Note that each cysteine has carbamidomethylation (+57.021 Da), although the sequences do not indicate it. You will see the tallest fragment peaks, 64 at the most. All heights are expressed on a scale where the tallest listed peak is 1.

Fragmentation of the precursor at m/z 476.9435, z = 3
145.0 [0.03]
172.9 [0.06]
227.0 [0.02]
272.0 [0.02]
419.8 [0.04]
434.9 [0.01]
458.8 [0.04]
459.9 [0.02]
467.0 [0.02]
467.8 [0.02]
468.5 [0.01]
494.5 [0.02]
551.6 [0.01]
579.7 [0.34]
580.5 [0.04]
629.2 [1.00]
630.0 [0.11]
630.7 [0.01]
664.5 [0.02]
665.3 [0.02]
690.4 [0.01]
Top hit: TAVGLDTILNQKR - fairly high
Mods: none
Calculated monoisotopic mass: 1427.8096 Da
Matched intensity: 79%
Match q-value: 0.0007
Measured neutral mass: 1427.809 Da
Interpreted peaks:
145.0 [0.03] a2
172.9 [0.06] b2
227.0 [0.02] ?
272.0 [0.02] ?
419.8 [0.04] y11^3+
434.9 [0.01] ?
458.8 [0.04] ?
459.9 [0.02] ?
467.0 [0.02] ?
467.8 [0.02] ?
468.5 [0.01] ?
494.5 [0.02] ?
551.6 [0.01] ?
579.7 [0.34] y10^2+
580.5 [0.04] ?
629.2 [1.00] y11^2+
630.0 [0.11] ?
630.7 [0.01] ?
664.5 [0.02] y12^2+
665.3 [0.02] ?
690.4 [0.01] ?

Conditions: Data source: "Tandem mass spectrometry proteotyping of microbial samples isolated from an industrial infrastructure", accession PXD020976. Proteins were proteolysed with trypsin. Mass spectrometer used: LTQ Orbitrap. Low-resolution MS/MS; allow 0.5 m/z on fragment masses.